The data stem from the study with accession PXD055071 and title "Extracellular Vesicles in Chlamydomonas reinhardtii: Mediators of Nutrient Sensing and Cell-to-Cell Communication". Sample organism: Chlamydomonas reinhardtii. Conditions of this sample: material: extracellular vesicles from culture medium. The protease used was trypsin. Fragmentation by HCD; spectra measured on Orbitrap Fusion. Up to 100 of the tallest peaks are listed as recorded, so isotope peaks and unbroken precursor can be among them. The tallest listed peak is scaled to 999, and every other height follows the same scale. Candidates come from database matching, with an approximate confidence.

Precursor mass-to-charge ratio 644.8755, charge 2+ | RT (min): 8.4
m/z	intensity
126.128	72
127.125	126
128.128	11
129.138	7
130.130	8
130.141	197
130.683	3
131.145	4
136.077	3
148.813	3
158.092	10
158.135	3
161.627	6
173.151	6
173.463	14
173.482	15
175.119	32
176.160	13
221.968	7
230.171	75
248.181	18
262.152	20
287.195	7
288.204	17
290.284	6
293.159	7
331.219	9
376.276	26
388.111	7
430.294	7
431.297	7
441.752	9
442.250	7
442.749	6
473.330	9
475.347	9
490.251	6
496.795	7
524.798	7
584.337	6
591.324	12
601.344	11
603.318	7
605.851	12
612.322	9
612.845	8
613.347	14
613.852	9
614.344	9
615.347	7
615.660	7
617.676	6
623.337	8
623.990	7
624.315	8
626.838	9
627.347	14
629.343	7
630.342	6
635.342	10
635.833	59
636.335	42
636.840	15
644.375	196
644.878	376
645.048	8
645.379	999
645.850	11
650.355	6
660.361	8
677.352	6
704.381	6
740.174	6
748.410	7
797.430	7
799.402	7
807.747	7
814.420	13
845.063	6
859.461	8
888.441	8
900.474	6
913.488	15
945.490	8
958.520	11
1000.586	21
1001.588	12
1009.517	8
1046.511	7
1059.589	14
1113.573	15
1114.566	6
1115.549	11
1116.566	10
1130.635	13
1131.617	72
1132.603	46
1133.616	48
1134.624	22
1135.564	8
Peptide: [TMT6plex]-TVC[Carbamidomethyl]SHVK[TMT6plex] (strong)
Mods: a TMT 6/10/11-plex tag on the N-terminus, carbamidomethylation on C3 and a TMT 6/10/11-plex tag on K7 | Formula: C50[13C]8H99N13[15N]2O15S | Calculated monoisotopic mass: 1287.7375 Da | Matched intensity: 31% | Bond coverage: 5 of 6 | Protein: Large ribosomal subunit protein uL6 alpha-beta domain-containing protein (CHLRE_12g494050v5, A8JDP4) | Residues: 73-79 | Residues whose order the peaks leave open: C3-S4
Fragment matches:
- reporter ion, 126.128
- reporter ion, 127.125
- reporter ion, 128.128
- reporter ion, 129.138
- reporter ion, 130.130
- reporter ion, 130.141
- reporter ion, 131.145
- intact tag, 230.171
- b1, 331.219
- y1, 376.276
- b2, 430.294
- y2, 475.347
- p++, 644.878
- b4, 677.352
- b5, 814.420
- y5, 859.461
- b6, 913.488
- y6, 958.520